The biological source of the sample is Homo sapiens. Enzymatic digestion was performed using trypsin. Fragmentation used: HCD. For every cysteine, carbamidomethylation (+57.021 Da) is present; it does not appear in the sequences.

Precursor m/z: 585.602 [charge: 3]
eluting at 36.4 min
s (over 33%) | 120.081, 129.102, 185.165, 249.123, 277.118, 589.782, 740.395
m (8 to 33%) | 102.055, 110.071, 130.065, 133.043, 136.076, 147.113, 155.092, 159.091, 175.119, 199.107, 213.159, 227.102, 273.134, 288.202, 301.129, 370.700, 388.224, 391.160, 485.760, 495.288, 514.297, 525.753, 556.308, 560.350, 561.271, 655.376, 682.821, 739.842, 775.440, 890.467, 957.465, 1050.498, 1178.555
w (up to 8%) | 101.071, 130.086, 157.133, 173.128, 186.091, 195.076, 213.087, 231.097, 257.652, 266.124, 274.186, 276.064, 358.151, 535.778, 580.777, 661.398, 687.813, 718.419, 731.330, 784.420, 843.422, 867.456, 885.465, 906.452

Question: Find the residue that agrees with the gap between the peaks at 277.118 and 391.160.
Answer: The gap comes to 114.042. The residue that fits is asparagine (N), residue mass 114.043.

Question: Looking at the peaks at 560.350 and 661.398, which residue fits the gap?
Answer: Subtraction gives 101.048, which matches the residue mass of threonine (T) (101.048).

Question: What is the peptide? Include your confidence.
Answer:
#1 FENWGACDGGTGTKVR 99%

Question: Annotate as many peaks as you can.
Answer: imm. E (102.055) | imm. F (120.081) | imm. C(cam) (133.043) | imm. W (159.091) | y1 (175.119) | a2 (249.123) | int. NW-CO (273.134) | y2 (274.186) | int. CD (276.064) | b2 (277.118) | int. NW (301.129) | int. NWG (358.151) | y8++ (388.224) | b3 (391.160) | y10++ (525.753) | y5 (560.350) | y11++ (561.271) | y12-H2O++ (580.777) | y12++ (589.782) | y6 (661.398) | y13++ (682.821) | y7 (718.419) | y14-NH3++ (731.330) | y14++ (739.842) | y8 (775.440) | y9 (890.467) | y10 (1050.498) | y12 (1178.555)

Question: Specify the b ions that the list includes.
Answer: b2 and b3.

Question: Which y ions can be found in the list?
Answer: y1, y2, y5, y6, y7, y8, y9, y10, y11, y12, y13 and y14.

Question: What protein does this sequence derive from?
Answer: Midkine (MDK, P21741), residues 88 to 103.

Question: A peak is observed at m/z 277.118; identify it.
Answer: m/z 277.118 corresponds to b2, i.e. the first 2 residues (FE), charge 1+.